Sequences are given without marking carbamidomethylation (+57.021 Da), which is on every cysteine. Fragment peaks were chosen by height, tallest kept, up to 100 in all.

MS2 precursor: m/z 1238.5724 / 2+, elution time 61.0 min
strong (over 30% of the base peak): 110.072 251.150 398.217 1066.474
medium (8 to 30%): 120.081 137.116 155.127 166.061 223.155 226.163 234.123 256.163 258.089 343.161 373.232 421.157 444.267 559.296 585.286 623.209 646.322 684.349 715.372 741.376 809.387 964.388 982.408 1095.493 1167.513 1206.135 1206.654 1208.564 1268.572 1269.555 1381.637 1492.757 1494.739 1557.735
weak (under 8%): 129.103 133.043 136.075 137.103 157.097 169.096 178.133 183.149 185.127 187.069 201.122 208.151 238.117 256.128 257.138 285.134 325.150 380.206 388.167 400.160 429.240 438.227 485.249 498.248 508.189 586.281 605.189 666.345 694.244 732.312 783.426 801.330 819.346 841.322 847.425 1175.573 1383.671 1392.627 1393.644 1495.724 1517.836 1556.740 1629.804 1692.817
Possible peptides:
- LHFSCSSYLITTPCYSDAFAK(+8.01)	very high, 99%
Mods: a heavy SILAC label on K21 | Elemental formula: C105[13C]6H162N24[15N]2O34S2 | Monoisotopic mass: 2475.1330 Da | Mass error: -1.1 ppm | Intensity explained: 64% | Backbone bonds with an ion: 17 of 20 | Measured neutral mass: 2475.130 Da
Assignments:
251.15: b2+
1066.47: y9+
398.22: b3+
110.07: imm. H
1095.49: b9+
1268.57: y11+
444.27: y4+
982.41: b8+
137.12: y1-H2O+
1208.56: b10+
1494.74: y13+
223.16: a2+
623.21: internal PCYSD
373.23: y3+
1167.51: y10+
1381.64: y12+
646.32: y6+
226.16: y2+
155.13: y1+
258.09: internal PC
120.08: imm. F
809.39: y7+
559.30: y5+
964.39: b8-H2O+
285.13: internal HF
694.24: internal PCYSDA
801.33: b7-H2O+
819.35: b7+
508.19: internal PCYS
732.31: b6+
380.21: b3-H2O+
485.25: b4+
257.14: internal HF-CO
187.07: internal DA
133.04: imm. C(cam)
136.08: imm. Y

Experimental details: Organism of origin: Homo sapiens. Experimental condition: strain: HEK293T; material: nuclear extract pull-down; extract: mononucleosome pull-down, in-gel digest; bait: H2AK119ub1 mononucleosome and unmodified H2A mononucleosome mixed. The digestion used trypsin. Instrument: Q Exactive (fragmentation by HCD).